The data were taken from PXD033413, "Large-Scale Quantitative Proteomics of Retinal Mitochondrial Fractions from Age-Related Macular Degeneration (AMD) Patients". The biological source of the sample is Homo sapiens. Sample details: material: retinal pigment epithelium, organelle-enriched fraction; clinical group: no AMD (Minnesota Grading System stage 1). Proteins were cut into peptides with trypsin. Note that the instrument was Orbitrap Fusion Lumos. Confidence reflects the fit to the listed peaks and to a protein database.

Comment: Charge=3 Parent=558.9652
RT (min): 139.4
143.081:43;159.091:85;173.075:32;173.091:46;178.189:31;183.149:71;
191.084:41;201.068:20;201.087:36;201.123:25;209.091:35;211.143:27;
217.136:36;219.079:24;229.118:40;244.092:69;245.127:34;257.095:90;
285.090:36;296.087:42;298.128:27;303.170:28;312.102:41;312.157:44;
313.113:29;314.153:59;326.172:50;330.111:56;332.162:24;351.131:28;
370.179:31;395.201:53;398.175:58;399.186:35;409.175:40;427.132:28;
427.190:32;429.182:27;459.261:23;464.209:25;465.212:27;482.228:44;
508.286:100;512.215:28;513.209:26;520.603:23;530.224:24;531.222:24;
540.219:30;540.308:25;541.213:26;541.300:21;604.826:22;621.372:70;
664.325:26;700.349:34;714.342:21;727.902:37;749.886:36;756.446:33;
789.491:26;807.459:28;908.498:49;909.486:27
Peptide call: AEPIDIQTWILGYR
Confidence: fairly confident, 90%
Mods: none
Chemical formula: C78H119N19O22
Bond coverage: 6 of 13
Taxon: Homo sapiens
Order not fixed by the main ion series: A1-E2, P3-Q7, G12-R14
Labelled peaks:
143.081:43 (?);159.091:85 (imm(W));173.075:32 (?);173.091:46 (a2);178.189:31 (?);183.149:71 (?);
191.084:41 (?);201.068:20 (?);201.087:36 (b2);201.123:25 (?);209.091:35 (?);211.143:27 (?);
217.136:36 (?);219.079:24 (?);229.118:40 (?);244.092:69 (?);245.127:34 (?);257.095:90 (?);
285.090:36 (?);296.087:42 (?);298.128:27 (?);303.170:28 (?);312.102:41 (?);312.157:44 (?);
313.113:29 (?);314.153:59 (?);326.172:50 (?);330.111:56 (?);332.162:24 (?);351.131:28 (?);
370.179:31 (?);395.201:53 (y3);398.175:58 (?);399.186:35 (?);409.175:40 (?);427.132:28 (?);
427.190:32 (?);429.182:27 (?);459.261:23 (?);464.209:25 (?);465.212:27 (?);482.228:44 (?);
508.286:100 (y4);512.215:28 (?);513.209:26 (?);520.603:23 (?);530.224:24 (?);531.222:24 (?);
540.219:30 (?);540.308:25 (?);541.213:26 (?);541.300:21 (?);604.826:22 (?);621.372:70 (y5);
664.325:26 (?);700.349:34 (?);714.342:21 (?);727.902:37 (?);749.886:36 (?);756.446:33 (?);
789.491:26 (?);807.459:28 (y6);908.498:49 (y7);909.486:27 (?)